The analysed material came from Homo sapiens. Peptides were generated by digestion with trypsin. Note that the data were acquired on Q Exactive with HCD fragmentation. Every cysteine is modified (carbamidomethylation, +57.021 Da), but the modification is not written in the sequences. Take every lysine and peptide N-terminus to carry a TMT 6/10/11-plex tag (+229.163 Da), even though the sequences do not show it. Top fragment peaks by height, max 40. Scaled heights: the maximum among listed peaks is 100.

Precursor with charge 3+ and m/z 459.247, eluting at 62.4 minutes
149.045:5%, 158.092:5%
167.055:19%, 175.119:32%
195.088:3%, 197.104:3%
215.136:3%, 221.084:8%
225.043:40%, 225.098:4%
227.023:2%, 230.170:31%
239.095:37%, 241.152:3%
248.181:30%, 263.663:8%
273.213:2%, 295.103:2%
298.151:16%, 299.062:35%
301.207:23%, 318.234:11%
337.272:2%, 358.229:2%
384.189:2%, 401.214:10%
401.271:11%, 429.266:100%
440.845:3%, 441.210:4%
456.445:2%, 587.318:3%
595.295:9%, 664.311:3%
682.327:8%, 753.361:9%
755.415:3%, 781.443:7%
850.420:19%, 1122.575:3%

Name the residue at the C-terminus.
That is arginine (R).

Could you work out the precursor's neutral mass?
From (m/z − 1.00728) × 3 we get 1374.719 Da.

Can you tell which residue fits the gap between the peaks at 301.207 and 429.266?
The residue mass of glutamine (Q) is 128.059, which matches the gap of 128.059.

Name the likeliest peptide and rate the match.
AQPPASHGPER
Probability: 99%

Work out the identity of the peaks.
y1-NH3 (158.092) | y1 (175.119) | internal HG (195.088) | internal SH-CO (197.104) | internal SH (225.098) | tag ion (230.170) | a1 (273.213) | y5++ (298.151) | b1 (301.207) | y3-NH3 (384.189) | y3 (401.214) | a2 (401.271) | b2 (429.266) | y4-NH3 (441.210) | y5 (595.295) | y6-H2O (664.311) | y6 (682.327) | y7 (753.361) | b6 (781.443) | y8 (850.420)

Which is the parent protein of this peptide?
BAG family molecular chaperone regulator 3 (BAG3, O95817), residues 160 to 170.

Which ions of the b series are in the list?
b1, b2 and b6.